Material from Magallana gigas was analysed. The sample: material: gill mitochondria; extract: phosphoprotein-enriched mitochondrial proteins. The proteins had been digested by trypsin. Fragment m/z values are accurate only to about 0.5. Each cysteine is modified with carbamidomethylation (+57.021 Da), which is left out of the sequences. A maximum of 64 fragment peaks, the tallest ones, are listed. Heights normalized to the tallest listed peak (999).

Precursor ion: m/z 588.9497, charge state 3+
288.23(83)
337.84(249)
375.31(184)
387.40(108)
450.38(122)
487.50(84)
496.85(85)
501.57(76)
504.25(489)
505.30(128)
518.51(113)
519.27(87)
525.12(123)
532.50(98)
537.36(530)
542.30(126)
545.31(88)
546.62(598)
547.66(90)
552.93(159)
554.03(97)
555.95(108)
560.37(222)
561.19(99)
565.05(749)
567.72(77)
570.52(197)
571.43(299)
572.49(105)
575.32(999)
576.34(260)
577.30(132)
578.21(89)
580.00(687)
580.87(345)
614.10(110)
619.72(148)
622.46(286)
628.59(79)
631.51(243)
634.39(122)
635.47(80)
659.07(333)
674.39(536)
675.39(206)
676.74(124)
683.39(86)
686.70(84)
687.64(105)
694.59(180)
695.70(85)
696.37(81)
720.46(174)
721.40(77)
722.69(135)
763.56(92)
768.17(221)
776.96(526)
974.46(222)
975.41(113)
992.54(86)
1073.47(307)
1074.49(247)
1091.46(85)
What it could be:
#1 ETFAGGGDKEVVAEAER - 99%
Formula: C74H117N21O29 | Explained intensity: 43% | Backbone bonds with an ion: 8 of 16 | Measured neutral mass: 1763.827 Da
Interpreted peaks:
| m/z | ion |
|---|---|
| 375.31 | y3 |
| 504.25 | y4 |
| 575.32 | y5 |
| 288.23 | y5 2+ |
| 674.39 | y6 |
| 337.84 | y6 2+ |
| 387.40 | y7 2+ |
| 659.07 | y13 2+ |
| 694.59 | y14 2+ |
| 768.17 | y15 2+ |
| 992.54 | b10 |
| 496.85 | b10 2+ |
| 1091.46 | b11 |
| 546.62 | b11 2+ |
| 631.51 | b13 2+ |
| 545.31 | b6-H2O |
| 537.36 | b11-H2O 2+ |
| 505.30 | y4 isotope |
| 576.34 | y5 isotope |
| 675.39 | y6 isotope |